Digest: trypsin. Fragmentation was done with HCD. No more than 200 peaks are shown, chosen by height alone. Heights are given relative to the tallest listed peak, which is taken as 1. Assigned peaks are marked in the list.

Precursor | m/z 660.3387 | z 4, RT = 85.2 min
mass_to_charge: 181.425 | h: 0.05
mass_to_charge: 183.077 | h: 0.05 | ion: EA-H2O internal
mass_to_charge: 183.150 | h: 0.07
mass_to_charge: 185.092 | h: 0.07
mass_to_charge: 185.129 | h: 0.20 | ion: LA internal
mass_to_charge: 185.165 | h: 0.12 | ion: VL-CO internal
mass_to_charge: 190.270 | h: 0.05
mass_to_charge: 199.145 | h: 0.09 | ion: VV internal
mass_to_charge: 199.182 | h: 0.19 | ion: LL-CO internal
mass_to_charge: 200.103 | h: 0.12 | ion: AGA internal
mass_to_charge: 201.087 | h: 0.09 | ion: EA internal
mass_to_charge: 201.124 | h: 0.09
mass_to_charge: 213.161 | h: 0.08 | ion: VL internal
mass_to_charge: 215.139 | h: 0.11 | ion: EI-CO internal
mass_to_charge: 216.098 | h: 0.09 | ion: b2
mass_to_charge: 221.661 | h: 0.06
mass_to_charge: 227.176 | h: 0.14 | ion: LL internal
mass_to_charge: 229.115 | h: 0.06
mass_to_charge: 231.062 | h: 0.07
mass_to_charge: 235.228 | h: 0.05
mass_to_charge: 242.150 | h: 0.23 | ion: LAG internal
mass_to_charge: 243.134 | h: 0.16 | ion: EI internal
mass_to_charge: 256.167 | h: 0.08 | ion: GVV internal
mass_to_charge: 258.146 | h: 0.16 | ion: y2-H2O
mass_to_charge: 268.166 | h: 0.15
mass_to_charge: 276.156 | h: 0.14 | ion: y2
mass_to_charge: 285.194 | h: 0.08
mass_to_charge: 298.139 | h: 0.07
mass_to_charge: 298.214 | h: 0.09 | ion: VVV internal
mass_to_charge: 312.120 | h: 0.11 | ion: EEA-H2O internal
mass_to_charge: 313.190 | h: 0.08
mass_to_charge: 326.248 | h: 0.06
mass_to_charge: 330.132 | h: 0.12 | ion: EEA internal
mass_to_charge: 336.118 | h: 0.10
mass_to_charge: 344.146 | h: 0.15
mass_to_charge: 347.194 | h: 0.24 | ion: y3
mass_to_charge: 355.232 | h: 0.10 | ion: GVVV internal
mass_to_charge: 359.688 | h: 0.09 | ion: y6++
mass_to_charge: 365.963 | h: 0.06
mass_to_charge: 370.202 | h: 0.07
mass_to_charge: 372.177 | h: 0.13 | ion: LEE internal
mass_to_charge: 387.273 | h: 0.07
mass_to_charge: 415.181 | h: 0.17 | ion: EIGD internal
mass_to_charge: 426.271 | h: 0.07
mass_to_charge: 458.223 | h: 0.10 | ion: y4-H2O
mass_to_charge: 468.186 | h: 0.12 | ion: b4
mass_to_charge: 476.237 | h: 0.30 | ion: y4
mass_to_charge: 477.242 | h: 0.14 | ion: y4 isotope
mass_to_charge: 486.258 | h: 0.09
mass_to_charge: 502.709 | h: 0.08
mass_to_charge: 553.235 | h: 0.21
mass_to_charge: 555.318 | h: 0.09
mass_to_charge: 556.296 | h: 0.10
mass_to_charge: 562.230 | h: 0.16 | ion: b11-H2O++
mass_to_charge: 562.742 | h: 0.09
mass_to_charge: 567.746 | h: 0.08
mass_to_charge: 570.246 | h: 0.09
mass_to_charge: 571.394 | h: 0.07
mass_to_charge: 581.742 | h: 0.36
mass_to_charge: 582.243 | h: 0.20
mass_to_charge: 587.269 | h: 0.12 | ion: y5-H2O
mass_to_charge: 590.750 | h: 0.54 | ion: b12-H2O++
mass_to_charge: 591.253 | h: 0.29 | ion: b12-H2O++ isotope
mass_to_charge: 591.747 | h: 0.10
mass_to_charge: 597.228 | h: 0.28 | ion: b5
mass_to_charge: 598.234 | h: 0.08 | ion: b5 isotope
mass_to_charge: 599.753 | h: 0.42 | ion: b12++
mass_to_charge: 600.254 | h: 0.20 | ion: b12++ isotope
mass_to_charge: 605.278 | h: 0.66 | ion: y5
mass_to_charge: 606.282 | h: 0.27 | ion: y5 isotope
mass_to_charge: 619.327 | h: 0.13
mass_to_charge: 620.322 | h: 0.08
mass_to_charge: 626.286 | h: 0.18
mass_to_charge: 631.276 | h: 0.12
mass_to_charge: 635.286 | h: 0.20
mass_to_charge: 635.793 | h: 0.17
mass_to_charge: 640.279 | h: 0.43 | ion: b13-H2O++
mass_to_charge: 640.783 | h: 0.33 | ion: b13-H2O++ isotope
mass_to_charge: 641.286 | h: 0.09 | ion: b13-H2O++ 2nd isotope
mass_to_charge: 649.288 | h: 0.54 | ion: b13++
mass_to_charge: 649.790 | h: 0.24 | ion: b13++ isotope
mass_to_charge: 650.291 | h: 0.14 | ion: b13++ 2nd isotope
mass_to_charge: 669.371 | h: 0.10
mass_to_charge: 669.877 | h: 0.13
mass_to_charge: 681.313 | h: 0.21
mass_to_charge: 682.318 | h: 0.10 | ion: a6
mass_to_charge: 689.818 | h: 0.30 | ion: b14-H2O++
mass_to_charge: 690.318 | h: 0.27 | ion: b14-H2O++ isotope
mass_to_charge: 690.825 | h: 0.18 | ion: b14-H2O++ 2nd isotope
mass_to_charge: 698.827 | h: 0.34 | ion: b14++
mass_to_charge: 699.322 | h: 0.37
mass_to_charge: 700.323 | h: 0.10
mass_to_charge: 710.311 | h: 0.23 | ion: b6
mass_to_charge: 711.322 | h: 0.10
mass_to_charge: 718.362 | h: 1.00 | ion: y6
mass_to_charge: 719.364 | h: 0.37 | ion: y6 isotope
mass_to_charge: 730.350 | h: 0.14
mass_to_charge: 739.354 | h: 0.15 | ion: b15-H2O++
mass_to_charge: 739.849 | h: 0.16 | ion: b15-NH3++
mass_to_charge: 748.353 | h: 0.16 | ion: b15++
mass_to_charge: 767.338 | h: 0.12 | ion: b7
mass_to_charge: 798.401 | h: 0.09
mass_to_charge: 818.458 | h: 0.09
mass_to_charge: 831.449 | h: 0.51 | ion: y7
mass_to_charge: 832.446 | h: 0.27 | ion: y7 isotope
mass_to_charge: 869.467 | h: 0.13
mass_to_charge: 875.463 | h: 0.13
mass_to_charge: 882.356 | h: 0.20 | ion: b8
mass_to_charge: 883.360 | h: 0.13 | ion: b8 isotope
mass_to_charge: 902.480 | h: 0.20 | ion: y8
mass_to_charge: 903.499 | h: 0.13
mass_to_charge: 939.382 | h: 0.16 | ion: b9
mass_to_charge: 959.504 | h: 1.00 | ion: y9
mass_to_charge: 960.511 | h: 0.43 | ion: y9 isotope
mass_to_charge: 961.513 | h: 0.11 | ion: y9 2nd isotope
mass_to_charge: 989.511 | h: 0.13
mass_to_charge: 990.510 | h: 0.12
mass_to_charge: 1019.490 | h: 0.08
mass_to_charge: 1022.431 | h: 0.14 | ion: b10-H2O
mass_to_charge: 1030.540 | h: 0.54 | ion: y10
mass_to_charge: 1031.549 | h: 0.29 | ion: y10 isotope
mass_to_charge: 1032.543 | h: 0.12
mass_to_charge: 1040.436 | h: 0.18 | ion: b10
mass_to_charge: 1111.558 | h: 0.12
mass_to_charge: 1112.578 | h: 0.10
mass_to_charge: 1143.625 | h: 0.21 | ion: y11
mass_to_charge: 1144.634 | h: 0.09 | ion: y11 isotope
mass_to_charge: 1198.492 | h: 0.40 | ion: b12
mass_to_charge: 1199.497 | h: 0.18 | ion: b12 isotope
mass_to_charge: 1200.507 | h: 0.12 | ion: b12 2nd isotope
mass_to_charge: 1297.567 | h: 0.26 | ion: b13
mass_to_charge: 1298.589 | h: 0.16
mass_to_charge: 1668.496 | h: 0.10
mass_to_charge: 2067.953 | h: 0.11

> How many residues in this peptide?
26 residues.

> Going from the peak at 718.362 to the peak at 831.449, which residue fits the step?
The observed gap, 113.087, agrees with the residue mass of leucine or isoleucine (L/I), 113.084.

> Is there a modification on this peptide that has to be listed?
No, none to report.

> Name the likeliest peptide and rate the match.
SQDHEIGDGTTGVVVLAGALLEEAEK 0.99

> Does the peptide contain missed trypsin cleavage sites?
Count: 0.

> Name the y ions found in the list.
y2, y3, y4, y5, y6, y7, y8, y9, y10 and y11.

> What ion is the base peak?
Assignment for m/z 959.504: y9, i.e. the last 9 residues (GALLEEAEK), charge 1+.

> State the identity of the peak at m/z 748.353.
That's b15++ at m/z 748.353, in other words the first 15 residues (SQDHEIGDGTTGVVV), charge 2+.